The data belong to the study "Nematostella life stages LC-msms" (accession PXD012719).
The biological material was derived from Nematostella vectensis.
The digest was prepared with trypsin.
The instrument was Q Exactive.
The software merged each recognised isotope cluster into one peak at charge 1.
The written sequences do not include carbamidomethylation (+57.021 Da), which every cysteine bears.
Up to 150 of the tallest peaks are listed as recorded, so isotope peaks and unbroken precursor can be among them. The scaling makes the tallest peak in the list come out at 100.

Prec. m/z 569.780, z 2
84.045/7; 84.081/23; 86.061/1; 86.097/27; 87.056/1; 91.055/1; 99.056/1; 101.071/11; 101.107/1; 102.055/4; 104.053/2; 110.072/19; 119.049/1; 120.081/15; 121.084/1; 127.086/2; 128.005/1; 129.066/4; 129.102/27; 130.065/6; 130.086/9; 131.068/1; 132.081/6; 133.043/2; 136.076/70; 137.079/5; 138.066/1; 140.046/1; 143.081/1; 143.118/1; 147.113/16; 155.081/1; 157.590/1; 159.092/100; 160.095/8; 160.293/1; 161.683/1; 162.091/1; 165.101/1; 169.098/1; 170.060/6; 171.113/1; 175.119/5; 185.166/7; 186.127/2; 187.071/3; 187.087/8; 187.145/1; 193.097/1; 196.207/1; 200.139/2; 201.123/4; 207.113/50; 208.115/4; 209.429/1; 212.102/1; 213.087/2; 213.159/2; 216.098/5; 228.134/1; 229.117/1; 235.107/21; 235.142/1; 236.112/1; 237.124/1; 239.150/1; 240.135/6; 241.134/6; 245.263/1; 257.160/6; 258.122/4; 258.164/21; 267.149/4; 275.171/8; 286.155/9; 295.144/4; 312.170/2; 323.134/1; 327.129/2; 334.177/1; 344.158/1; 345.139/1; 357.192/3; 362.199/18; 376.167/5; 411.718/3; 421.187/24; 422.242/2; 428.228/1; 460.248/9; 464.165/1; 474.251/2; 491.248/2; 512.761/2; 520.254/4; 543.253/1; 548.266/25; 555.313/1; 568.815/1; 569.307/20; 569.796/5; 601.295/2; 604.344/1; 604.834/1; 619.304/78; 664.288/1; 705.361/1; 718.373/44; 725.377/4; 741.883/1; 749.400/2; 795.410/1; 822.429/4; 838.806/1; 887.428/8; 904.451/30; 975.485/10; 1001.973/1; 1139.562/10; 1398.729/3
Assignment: YAWVAGESQK
ID confidence: 0.99
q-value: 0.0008
From protein: PurE domain-containing protein (NEMVEDRAFT_v1g142804, A7T273)
Observed mass: 1137.545 Da
Peptide ends: one end was not made by the enzyme
Order taken from the database: none
Ions assigned: 147.11 [y1]; 275.17 [y2]; 362.20 [y3]; 491.25 [y4]; 548.27 [y5]; 619.30 [y6]; 718.37 [y7]; 904.45 [y8]; 975.49 [y9]; 235.11 [b2]; 421.19 [b3]; 520.25 [b4]; 129.10 [y1-H2O]; 130.09 [y1-NH3]; 257.16 [y2-H2O]; 601.30 [y6-H2O]; 887.43 [y8-NH3]; 207.11 [a2]; 129.07 [AG internal]; 143.12 [VA-CO internal]; 171.11 [VA internal]; 187.07 [GE internal]; 216.10 [SQ internal]; 228.13 [VAG internal]; 258.12 [AW internal]; 286.16 [WV internal]; 327.13 [ESQ-H2O internal]; 345.14 [ESQ internal]; 357.19 [AWV internal]; 428.23 [AWVA internal]; 84.05 [imm(E-H2O)]; 84.08 [imm(K-NH3)]; 101.07 [imm(Q)]; 101.11 [imm(K)]; 102.06 [imm(E)]; 136.08 [imm(Y)]; 159.09 [imm(W)]; 137.08 [imm(Y) M+1]; 160.10 [imm(W) M+1]; 208.12 [a2 M+1]; 236.11 [b2 M+1]